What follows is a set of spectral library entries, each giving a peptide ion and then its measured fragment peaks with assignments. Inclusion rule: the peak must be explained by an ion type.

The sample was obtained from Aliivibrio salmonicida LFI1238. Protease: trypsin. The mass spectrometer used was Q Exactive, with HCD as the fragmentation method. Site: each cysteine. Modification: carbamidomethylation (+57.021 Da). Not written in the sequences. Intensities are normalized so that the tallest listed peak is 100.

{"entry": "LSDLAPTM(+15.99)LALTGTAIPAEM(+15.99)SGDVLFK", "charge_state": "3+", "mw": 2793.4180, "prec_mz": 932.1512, "peak_list": [[1323.671,7,"y12 iso1"],[1322.664,7,"y12"],[1209.583,100,"y11"],[1191.572,6,"y11-H2O"],[1145.584,62,"y11-CH4SO"],[1142.615,11,"b11"],[1112.526,9,"y10"],[1048.532,5,"y10-CH4SO"],[1041.491,10,"y9"],[1029.529,14,"b10"],[977.496,6,"y9-CH4SO"],[958.491,7,"b9"],[912.450,13,"y8"],[848.450,7,"y8-CH4SO"],[845.405,6,"b8"],[765.411,9,"y7"],[678.383,7,"y6"],[643.348,19,"int. PTM(+15.99)LAL"],[605.295,52,"y11++"],[573.297,6,"y11-CH4SO++"],[530.265,24,"int. PTM(+15.99)LA"],[506.334,13,"y4"],[500.272,37,"b5"],[482.262,9,"b5-H2O"],[472.276,16,"a5"],[459.227,16,"int. PTM(+15.99)L"],[445.176,11,"int. PAEM(+15.99)"],[429.235,12,"b4"],[407.265,9,"y3"],[401.240,12,"a4"],[387.187,39,"int. SDLA"],[346.143,14,"int. PTM(+15.99)"],[328.133,8,"int. PTM(+15.99)-H2O"],[316.150,51,"b3"],[300.155,5,"int. DLA"],[298.140,29,"b3-H2O"],[294.181,21,"y2"],[229.118,8,"int. DL"],[215.139,5,"int. LT"],[201.123,12,"b2"],[197.128,5,"int. LT-H2O"]]}
ID confidence: firm, 99%